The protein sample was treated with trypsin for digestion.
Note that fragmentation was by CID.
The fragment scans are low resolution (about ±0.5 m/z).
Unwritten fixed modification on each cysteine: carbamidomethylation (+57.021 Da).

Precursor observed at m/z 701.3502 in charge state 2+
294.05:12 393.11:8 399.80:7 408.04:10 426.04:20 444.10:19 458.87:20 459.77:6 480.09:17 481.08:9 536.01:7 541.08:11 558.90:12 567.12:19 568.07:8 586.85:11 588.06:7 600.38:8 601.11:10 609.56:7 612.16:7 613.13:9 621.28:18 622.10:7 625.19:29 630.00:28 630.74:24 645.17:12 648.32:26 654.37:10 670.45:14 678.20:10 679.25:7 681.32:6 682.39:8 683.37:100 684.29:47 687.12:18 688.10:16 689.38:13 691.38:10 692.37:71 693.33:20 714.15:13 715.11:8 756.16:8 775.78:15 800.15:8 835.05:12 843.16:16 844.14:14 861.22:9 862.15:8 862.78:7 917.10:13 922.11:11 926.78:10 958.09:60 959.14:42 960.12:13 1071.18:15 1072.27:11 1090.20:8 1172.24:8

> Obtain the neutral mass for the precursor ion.
Multiplying (m/z − 1.00728) by 2 gives a neutral mass of 1400.686 Da.

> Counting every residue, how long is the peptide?
Residues: 13.

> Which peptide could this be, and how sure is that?
AASTLDFESSVFK
How sure: very strong
Other possibilities: nothing close

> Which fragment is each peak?
y2 = 294.05; y3 = 393.11; y4 = 480.09; y5 = 567.12; y7 = 843.16; y8 = 958.09; y9 = 1071.18; y9++ = 536.01; y10 = 1172.24; y10++ = 586.85; b5 = 444.10; b6 = 558.90; b8 = 835.05; b9 = 922.11; b5-H2O = 426.04; b6-H2O = 541.08; b11-H2O = 1090.20; y6-H2O or a7 = 678.20; p-H2O++ = 692.37; y5 M+1 = 568.07; y8 M+1 = 959.14; y9 M+1 = 1072.27

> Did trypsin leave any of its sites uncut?
None present.

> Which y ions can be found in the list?
y2, y3, y4, y5, y7, y8, y9 and y10.